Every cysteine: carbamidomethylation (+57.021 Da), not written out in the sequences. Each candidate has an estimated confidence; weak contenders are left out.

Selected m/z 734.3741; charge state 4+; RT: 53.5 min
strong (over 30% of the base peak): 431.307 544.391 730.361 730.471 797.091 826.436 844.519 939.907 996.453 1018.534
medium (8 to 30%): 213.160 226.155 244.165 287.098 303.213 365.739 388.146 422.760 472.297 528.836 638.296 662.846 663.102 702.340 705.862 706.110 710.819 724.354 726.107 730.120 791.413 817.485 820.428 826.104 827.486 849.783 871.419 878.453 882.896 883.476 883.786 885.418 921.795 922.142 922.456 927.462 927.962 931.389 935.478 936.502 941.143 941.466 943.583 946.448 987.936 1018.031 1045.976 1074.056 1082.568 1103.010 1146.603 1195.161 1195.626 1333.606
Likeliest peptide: NGDTASPKEYTAGREADDIVNWLKKR (0.99)
PTMs: none
Molecular formula: C126H200N38O43
Precursor error: +1.4 ppm
Bond coverage: 17 of 25
Protein match: Protein disulfide-isomerase (P4HB, P07237)
Organism: Homo sapiens
Precursor neutral mass: 2933.467 Da
Stretches of unproven order: T11-D18, K25-R26
Fragment assignments:
939.907 → b_18(2+)
844.519 → y_6
826.436 → y_21(3+)+i
544.391 → y_4
797.091 → y_20(3+)
431.307 → y_3
730.471 → y_5
996.453 → b_19(2+)
1018.534 → y_17(2+)+i
226.155 → internal PK
1082.568 → y_18(2+)
730.120 → precursor-17(4+)
931.389 → b_18-17(2+)
826.104 → y_21(3+)
287.098 → b_3
422.760 → y_6(2+)
244.165 → y_5(3+)
1103.010 → b_21(2+)
1018.031 → y_17(2+)
943.583 → y_7
936.502 → y_16(2+)
705.862 → y_25(4+)
472.297 → y_7(2+)
921.795 → y_24(3+)
365.739 → y_5(2+)
1045.976 → b_20(2+)
883.476 → y_23(3+)
303.213 → y_2
662.846 → y_23(4+)
1146.603 → y_19(2+)
849.783 → y_22(3+)
388.146 → b_4
663.102 → y_23(4+)+i
987.936 → b_19-17(2+)
528.836 → y_8(2+)
827.486 → y_6-17
1074.056 → y_18-17(2+)
706.110 → y_25(4+)+i
213.160 → internal IV

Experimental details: The sample was prepared from Homo sapiens. Recorded for this sample: clinical group: rheumatoid arthritis; material: CD14+ monocytes; method: LC-MS/MS Q Exactive. Cleaved with trypsin. Fragmentation was done with HCD.